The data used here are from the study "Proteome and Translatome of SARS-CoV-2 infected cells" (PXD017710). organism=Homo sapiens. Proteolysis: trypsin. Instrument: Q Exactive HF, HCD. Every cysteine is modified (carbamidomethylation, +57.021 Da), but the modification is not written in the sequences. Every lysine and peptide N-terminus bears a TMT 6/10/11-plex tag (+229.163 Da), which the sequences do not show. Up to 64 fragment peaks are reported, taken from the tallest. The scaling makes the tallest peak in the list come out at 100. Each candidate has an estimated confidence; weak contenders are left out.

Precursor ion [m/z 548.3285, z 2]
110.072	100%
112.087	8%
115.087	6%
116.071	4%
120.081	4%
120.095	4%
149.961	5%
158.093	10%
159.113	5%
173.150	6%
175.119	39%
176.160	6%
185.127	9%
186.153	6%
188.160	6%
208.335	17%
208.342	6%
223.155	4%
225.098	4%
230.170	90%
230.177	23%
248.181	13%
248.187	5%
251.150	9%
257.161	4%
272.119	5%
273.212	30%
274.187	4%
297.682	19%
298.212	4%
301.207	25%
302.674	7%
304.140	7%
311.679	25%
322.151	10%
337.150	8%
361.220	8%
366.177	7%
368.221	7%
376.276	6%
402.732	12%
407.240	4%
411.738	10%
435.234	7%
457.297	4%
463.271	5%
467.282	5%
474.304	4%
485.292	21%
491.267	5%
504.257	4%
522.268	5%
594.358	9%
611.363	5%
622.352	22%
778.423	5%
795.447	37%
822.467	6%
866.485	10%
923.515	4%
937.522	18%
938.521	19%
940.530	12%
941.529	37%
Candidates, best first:
#1 APSHLSVR (very high, 99%)
PTMs: only the fixed ones; Explained intensity: 65%; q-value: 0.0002; Organism: Homo sapiens; Measured neutral mass: 1094.642 Da; Residues whose order the peaks leave open: P2-S3
Fragment annotation:
mz,ion
175.119,y1+
274.187,y2+
361.220,y3+
474.304,y4+
611.363,y5+
795.447,y7+
301.207,b1+
485.292,b3+
622.352,b4+
311.679,b4++
368.221,b5++
822.467,b6+
411.738,b6++
158.093,y1-NH3+
257.161,y2-NH3+
778.423,y7-NH3+
467.282,b3-H2O+
302.674,b4-H2O++
402.732,b6-H2O++
273.212,a1+
457.297,a3+
594.358,a4+
223.155,internal HL-CO
225.098,internal SH
251.150,internal HL
304.140,internal PSH-H2O
322.151,internal PSH
435.234,internal PSHL
522.268,internal PSHLS
110.072,imm H
112.087,imm R-NH3
230.170,whole tag